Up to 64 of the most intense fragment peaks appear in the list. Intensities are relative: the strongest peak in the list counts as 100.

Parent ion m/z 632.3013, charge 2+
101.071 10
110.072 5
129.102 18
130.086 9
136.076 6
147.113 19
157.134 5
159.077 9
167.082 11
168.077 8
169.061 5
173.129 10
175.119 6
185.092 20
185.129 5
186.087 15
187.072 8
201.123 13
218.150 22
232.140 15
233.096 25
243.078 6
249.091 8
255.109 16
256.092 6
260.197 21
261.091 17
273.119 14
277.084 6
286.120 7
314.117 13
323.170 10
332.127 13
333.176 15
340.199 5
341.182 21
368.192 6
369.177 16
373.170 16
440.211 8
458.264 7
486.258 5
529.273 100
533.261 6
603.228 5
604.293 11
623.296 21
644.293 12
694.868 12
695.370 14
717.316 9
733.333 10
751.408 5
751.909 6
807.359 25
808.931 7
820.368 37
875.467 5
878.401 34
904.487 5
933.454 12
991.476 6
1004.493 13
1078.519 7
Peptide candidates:
1) QGSIAYDPAEGR (0.99)
PTMs: none; Chemical formula: C53H82N16O20; Calculated mass: 1262.5891 Da; Mass error: -0.9 ppm; Intensity explained: 47%; Bonds covered: 8 of 11; Order taken from the database: Q1-G2, P8-E10
Explained peaks: a1 101.07, imm. Y 136.08, int. IA-CO 157.13, int. EG-CO 159.08, b2-H2O 168.08, b2-NH3 169.06, int. SI-CO 173.13, y1 175.12, int. IA 185.13, b2 186.09, int. EG 187.07, int. SI 201.12, y2 232.14, b3-H2O 255.11, b3-NH3 256.09, b3 273.12, b4-H2O 368.19, b4-NH3 369.18, b5-NH3 440.21, y5 529.27, parent-H2O 2+ 623.30, y6 644.29, b7-H2O 717.32, y7 807.36, y8 878.40, y9 991.48, y10 1078.52

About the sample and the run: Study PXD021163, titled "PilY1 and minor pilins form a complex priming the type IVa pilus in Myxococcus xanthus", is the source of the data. Sample from Myxococcus xanthus DK 1622. The sample: strain: DK1622 derivative. The enzyme used for digestion was trypsin. Tandem mass spectra were obtained on Q Exactive.